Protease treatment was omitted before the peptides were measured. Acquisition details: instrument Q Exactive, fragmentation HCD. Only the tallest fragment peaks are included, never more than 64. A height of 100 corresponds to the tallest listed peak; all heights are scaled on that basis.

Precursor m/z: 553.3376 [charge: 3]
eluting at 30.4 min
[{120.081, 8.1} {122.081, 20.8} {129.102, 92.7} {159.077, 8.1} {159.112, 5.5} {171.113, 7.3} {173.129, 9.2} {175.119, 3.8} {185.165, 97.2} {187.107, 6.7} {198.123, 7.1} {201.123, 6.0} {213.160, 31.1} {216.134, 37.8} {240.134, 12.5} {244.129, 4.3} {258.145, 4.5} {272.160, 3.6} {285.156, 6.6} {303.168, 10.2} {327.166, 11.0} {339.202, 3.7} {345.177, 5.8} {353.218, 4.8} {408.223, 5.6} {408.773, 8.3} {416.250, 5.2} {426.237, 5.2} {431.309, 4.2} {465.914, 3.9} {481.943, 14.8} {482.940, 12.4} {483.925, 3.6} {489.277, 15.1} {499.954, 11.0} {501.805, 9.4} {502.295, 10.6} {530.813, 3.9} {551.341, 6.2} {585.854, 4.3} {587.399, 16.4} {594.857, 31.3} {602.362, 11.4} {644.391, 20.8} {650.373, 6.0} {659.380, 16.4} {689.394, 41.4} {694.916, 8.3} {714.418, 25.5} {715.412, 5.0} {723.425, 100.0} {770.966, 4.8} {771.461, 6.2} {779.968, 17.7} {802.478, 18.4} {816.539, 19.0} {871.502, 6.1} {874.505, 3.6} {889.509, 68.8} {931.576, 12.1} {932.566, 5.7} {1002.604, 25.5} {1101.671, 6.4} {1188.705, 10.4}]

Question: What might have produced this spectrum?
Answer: VLGTVSVADTKGVKRK
Match confidence: confident

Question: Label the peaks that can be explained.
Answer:
m/z 431.309: y3+
m/z 587.399: y5+
m/z 816.539: y7+
m/z 408.773: y7++
m/z 931.576: y8+
m/z 1002.604: y9+
m/z 501.805: y9++
m/z 1101.671: y10+
m/z 551.341: y10++
m/z 1188.705: y11+
m/z 594.857: y11++
m/z 644.391: y12++
m/z 694.916: y13++
m/z 723.425: y14++
m/z 779.968: y15++
m/z 213.160: b2+
m/z 129.102: y1-H2O+
m/z 585.854: y11-H2O++
m/z 714.418: y14-H2O++
m/z 770.966: y15-H2O++
m/z 771.461: y15-NH3++
m/z 353.218: b4-H2O+
m/z 185.165: a2+
m/z 159.077: internal-GT
m/z 159.112: internal-VS-CO
m/z 171.113: internal-LG
m/z 173.129: internal-TV-CO
m/z 187.107: internal-VS
m/z 201.123: internal-TV
m/z 240.134: internal-GTV-H2O
m/z 258.145: internal-GTV
m/z 272.160: internal-LGT
m/z 327.166: internal-DTK-H2O
m/z 345.177: internal-DTK

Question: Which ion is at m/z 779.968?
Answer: You are looking at y15++ at m/z 779.968, which corresponds to the last 15 residues (LGTVSVADTKGVKRK), charge 2+.

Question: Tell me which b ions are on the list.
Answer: b2.

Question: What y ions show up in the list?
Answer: y3, y5, y7, y8, y9, y10, y11, y12, y13, y14 and y15.